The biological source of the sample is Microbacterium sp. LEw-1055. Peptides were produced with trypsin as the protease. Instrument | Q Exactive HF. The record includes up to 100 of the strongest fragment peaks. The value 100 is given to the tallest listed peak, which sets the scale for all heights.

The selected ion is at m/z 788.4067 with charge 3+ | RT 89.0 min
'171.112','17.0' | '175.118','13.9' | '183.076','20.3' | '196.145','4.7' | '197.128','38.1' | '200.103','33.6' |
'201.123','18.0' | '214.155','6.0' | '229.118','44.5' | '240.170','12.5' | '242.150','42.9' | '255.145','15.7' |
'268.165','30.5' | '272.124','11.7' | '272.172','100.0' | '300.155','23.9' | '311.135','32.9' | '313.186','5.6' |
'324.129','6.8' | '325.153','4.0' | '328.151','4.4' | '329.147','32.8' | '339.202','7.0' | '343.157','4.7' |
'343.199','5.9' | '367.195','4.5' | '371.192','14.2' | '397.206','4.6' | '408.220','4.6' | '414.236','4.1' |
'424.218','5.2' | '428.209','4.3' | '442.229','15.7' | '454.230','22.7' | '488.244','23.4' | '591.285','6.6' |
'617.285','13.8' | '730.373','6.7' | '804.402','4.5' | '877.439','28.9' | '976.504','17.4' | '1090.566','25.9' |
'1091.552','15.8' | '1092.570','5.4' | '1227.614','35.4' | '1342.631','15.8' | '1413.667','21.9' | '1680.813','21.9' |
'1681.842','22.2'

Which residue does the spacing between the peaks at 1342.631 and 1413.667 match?
The separation is 71.036, consistent with alanine (A) at residue mass 71.037.

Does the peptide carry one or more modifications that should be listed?
No, nothing to report.

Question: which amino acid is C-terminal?
The residue is arginine (R).

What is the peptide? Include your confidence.
AAVEAQLPGIADHNVFLESEPR
Match probability: 99%
Close rivals: none close

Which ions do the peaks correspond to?
  171.11 internal AV
  175.12 y1+
  200.10 internal AQ
  201.12 internal VE-CO
  214.16 a3+
  229.12 internal VE
  242.15 b3+
  255.15 y2-NH3+
  268.17 internal LPG
  272.17 y2+
  300.16 internal AVE
  311.14 internal EAQ-H2O
  313.19 internal AQL
  324.13 internal ADH
  329.15 internal EAQ
  339.20 internal QLP
  343.20 a4+
  371.19 b4+
  414.24 a5+
  424.22 b5-H2O+
  428.21 internal VEAQ
  442.23 b5+
  454.23 internal PGIAD
  488.24 y4+
  591.29 internal PGIADH
  617.29 y5+
  730.37 y6+
  877.44 y7+
  976.50 y8+
  1090.57 y9+
  1227.61 y10+
  1342.63 y11+
  1413.67 y12+
  1680.81 y15+

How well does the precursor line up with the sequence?
By calculation the m/z is 788.4045, which means an error of +2.8 ppm.